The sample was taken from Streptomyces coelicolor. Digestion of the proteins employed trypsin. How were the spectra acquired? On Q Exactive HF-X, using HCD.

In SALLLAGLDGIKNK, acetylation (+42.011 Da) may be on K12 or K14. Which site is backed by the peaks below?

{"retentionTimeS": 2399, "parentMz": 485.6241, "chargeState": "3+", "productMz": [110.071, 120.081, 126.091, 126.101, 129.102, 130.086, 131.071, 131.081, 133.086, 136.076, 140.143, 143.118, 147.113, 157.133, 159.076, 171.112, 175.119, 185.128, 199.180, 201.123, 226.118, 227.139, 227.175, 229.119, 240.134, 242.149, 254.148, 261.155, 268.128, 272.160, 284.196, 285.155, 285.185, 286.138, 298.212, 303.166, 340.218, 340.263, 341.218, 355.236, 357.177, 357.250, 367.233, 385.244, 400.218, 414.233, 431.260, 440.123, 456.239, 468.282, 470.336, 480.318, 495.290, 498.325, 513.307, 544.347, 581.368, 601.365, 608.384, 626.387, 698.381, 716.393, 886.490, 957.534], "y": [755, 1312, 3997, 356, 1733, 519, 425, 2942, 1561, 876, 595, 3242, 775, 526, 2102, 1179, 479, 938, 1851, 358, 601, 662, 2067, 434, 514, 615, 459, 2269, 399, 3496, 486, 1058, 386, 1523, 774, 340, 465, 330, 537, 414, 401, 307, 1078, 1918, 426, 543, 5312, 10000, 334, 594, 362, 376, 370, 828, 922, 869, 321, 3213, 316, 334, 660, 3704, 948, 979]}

Placement on K12 fits y1 at 147.113 and y2 at 261.155; placement on K14 does not. The modified residue is K12: SALLLAGLDGIK[+42.0106]NK.

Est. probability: 99%
Annotation:
431.260  y3
126.091  K(ac)-NH3 immonium
716.393  y6
272.160  b3
143.118  K(ac) immonium
601.365  y5
131.081  y2++
261.155  y2
159.076  b2
227.175  int(LL)
385.244  b4
199.180  int(LL-CO)
129.102  y1-H2O
286.138  int(GLD)
171.112  int(GL)
367.233  b4-H2O
285.155  int(K[+42.0106]N)
957.534  y9
886.490  y8
185.128  int(AL)
544.347  y4
498.325  b5
147.113  y1
298.212  int(ALL)
698.381  y6-H2O
242.149  int(LAG)
414.233  y3-NH3
341.218  int(GIK[+42.0106])
157.133  int(AL-CO)
130.086  y1-NH3
284.196  int(IK[+42.0106])
254.148  b3-H2O
229.119  int(LD)
355.236  int(LLAG)
357.177  int(AGLD)
480.318  b5-H2O
470.336  a5
201.123  int(LD-CO)
626.387  b7
357.250  a4